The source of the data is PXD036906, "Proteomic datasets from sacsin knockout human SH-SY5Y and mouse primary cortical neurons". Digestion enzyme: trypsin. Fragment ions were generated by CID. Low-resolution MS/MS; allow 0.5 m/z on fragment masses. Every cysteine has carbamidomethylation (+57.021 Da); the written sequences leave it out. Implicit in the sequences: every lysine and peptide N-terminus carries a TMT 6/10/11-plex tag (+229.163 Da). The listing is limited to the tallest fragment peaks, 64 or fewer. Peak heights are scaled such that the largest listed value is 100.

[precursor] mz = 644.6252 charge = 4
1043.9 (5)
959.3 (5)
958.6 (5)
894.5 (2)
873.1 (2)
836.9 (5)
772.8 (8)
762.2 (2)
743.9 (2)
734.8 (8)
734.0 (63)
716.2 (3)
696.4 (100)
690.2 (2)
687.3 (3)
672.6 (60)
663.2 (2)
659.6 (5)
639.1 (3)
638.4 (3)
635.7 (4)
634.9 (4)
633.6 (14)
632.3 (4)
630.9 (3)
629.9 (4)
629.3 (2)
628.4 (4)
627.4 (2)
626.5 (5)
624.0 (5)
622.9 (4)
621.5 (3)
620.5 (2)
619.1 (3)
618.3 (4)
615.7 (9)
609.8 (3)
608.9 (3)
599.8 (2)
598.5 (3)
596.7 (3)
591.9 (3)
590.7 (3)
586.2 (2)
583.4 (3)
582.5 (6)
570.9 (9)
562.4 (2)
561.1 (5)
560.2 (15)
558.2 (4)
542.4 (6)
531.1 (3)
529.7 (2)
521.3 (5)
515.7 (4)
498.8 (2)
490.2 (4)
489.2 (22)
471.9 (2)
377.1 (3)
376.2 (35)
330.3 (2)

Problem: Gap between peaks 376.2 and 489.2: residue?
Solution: For a gap of 113.0, the match is leucine or isoleucine (L/I), with residue mass 113.1.

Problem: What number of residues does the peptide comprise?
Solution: Number of residues: 17.

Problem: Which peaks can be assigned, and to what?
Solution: 376.2: y1 | 489.2: y2 | 560.2: y3 | 672.6: y10++ | 772.8: b10++ | 377.1: y1 isotope | 490.2: y2 isotope | 561.1: y3 isotope

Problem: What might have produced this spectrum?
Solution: {"KETSPETSLIQDEVALK": 0.99}

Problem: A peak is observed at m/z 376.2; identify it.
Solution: mz=376.2; ion=y1; description=the last residue (K), charge 1+

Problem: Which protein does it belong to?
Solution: Microtubule-associated protein 2 (Map2, P20357), residues 1158 to 1174.

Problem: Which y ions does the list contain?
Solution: y1, y2, y3 and y10.

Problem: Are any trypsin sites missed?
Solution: 1 (after K1).